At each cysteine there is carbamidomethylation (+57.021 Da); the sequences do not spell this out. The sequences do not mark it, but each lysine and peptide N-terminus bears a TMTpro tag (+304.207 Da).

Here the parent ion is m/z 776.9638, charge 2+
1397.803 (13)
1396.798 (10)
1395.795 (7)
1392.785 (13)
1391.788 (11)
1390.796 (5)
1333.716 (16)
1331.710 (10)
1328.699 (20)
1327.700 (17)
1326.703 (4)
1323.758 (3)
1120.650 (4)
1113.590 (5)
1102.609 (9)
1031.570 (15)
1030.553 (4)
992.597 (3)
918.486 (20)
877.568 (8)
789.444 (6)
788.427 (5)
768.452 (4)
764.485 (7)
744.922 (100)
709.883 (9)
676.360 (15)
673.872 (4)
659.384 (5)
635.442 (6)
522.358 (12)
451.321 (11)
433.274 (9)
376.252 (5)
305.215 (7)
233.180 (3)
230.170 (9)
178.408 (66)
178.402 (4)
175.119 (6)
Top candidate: QQDLEIAK [99%]
Molecular formula: C56[13C]14H119N13[15N]4O21 | Mass error: +0.8 ppm | Share of listed intensity explained: 28% | Source protein: GEM-interacting protein (GMIP, Q9P107) | Protein positions: 282-289 | Order not fixed by the main ion series: none
Assigned peaks:
918.49  b5
676.36  b3
1031.57  b6
522.36  y2
451.32  y1
433.27  b1
1102.61  b7
877.57  y5
764.49  y4
305.22  intact tag
635.44  y3
789.44  b4
768.45  prec-NH3(2+)
1120.65  y7
992.60  y6

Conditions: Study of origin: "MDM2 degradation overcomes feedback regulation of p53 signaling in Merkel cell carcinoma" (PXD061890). Source organism: Homo sapiens. Proteolysis: trypsin. Fragmentation was carried out by HCD, with Orbitrap Fusion Lumos as the instrument.